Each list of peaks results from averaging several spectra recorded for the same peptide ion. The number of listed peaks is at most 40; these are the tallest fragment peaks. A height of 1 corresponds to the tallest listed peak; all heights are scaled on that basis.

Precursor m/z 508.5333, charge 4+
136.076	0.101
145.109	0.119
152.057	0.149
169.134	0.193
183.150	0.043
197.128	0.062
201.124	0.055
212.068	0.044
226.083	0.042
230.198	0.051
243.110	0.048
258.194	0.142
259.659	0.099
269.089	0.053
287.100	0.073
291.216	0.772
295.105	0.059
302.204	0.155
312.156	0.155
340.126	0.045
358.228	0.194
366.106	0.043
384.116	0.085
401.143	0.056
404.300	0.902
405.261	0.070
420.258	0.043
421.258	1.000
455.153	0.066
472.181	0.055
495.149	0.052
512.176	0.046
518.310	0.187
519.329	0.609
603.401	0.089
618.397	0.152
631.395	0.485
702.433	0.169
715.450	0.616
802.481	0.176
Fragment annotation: 291.216 = y1 +K(+144.10), 404.300 = y2 +I, 519.329 = y3 +D, 618.397 = y4 +V, 715.450 = y5 +P, 358.228 = y5++, 802.481 = y6 +S, 258.194 = b1 +(+144.10)-L, 421.258 = b2 +Y, 518.310 = b3 +P, 631.395 = b4 +I, 702.433 = b5 +A, 230.198 = a1, 603.401 = a4, 169.134 = int. PV-CO, 197.128 = int. PV, 243.110 = int. NQ, 312.156 = int. PVD, 136.076 = imm. Y, 145.109 = intact tag
Potential peptides:
  (+144.10)-LYPIANGNNQSPVDIK(+144.10), 99%
Calculated monoisotopic mass: 2030.1040 Da; Intensity explained: 82%; Bond coverage: 11 of 15; Order not shown by the fragments: N6-Q10

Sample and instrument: organism=Plasmodium falciparum. Fragmentation used: HCD.